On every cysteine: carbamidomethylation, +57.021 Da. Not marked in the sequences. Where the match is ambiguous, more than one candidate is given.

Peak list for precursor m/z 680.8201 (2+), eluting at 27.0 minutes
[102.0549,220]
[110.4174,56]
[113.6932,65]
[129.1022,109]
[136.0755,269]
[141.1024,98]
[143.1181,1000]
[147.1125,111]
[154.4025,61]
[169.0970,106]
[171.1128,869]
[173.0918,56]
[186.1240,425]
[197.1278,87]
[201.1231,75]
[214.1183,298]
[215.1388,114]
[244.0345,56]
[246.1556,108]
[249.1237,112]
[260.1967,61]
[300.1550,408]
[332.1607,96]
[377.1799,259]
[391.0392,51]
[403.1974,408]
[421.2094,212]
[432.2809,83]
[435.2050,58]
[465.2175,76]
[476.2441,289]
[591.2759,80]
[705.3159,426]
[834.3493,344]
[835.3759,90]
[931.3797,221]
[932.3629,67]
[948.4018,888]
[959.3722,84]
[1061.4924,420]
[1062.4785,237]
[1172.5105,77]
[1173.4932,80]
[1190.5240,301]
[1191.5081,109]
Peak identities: 246.1556 is y2 +AR; 476.2441 is y4 +TE; 591.2759 is y5 +D; 705.3159 is y6 +N; 834.3493 is y7 +E; 948.4018 is y8 +N; 1061.4924 is y9 +L; 1190.5240 is y10 +E; 171.1128 is b2 +AV; 300.1550 is b3 +E; 931.3797 is y8-NH3; 1172.5105 is y10-H2O; 1173.4932 is y10-NH3; 143.1181 is a2; 102.0549 is imm. E
Peptide matches: {"AVELNENDTEAR": 0.99}
Calculated mass: 1359.6266 Da
Order not fixed by the main ion series: A1-V2, T9-E10, A11-R12

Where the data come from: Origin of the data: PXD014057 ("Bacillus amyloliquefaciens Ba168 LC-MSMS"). The sample originates from Bacillus amyloliquefaciens. The sample: strain: Ba168 (CGMCC 6462); material: culture supernatant proteins; medium: inorganic nitrogen medium (glucose, ammonium sulfate); time: 72 h; extract: ammonium sulfate precipitate, tryptic digest. The enzyme used for digestion was trypsin. MS/MS acquired on Q Exactive.